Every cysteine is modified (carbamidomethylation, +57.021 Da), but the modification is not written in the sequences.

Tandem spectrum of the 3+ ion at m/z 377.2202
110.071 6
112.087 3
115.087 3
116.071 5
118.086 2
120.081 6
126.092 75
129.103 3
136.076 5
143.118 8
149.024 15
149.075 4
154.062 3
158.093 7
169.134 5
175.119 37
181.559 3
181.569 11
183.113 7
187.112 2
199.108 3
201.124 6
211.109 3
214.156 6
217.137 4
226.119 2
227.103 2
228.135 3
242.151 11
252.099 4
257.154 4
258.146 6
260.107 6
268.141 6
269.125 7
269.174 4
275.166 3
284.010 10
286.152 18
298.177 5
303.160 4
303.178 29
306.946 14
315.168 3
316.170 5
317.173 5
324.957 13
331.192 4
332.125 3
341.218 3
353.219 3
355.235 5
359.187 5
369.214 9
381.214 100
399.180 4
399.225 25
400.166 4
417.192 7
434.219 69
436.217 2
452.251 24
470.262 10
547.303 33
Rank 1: EVK(ac)AILMQR
ID confidence: 98%
Also possible: -
Modified residues: acetylation on K3 | Molecular formula: C49H88N14O14S | Monoisotopic mass: 1128.6325 Da | Precursor mass error: +5.5 ppm | Bond coverage: 6 of 8 | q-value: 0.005 | Protein: Small ribosomal subunit protein eS4B (RPS4B, P0CX36) | Protein positions: 60-68 | Organism: Saccharomyces cerevisiae
Interpreted peaks: [(381.214, "b_3-18"), (126.092, "imm(K(ac)-17)"), (434.219, "y_3"), (175.119, "y_1"), (547.303, "y_4"), (303.178, "y_2"), (399.225, "b_3"), (452.251, "b_4-18"), (286.152, "y_2-17"), (242.151, "internal K(ac)A"), (470.262, "b_4"), (143.118, "imm(K(ac))"), (417.192, "y_3-17"), (158.093, "y_1-17"), (214.156, "internal K(ac)A-28"), (201.124, "a_2"), (260.107, "internal MQ"), (355.235, "internal K(ac)AI"), (211.109, "b_2-18"), (112.087, "imm(R-17)"), (341.218, "internal VK(ac)A")]

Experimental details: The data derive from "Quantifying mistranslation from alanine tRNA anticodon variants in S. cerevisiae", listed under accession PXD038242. The biological material was derived from Saccharomyces cerevisiae. Experimental condition: material: cells; medium: medium lacking leucine and uracil. The enzyme used for digestion was trypsin. Spectra were acquired by HCD fragmentation; the instrument was Orbitrap Eclipse.